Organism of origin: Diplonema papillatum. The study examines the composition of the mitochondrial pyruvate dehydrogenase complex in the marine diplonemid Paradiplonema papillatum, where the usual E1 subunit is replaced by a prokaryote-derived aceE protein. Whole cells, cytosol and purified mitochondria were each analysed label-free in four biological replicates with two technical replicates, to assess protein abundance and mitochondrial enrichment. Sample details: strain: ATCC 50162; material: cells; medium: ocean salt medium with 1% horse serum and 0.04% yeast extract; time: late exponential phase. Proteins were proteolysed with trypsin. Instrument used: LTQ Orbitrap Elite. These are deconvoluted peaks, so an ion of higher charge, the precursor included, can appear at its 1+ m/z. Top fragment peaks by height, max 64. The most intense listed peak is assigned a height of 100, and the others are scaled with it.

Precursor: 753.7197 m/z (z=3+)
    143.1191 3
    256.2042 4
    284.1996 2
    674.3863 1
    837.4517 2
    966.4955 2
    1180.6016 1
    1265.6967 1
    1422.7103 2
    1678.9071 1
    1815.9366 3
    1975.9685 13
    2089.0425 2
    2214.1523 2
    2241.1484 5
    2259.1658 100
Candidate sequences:
1. (+57.02)-IIC(+57.02)HLKDDQLEYLEEKR, very low, 35%
2. none of these, medium, 65%
Measured neutral mass: 2258.137 Da
Fragment assignments:
| m/z | ion |
|---|---|
| 143.1191 | a1 |
| 256.2042 | a2 |
| 284.1996 | b2 |
| 674.3863 | y5 |
| 837.4517 | y6 |
| 966.4955 | y7 |
| 1422.7103 | b11 |
| 1815.9366 | y14 |
| 1975.9685 | y15 |
| 2089.0425 | y16 |
| 2259.1658 | parent |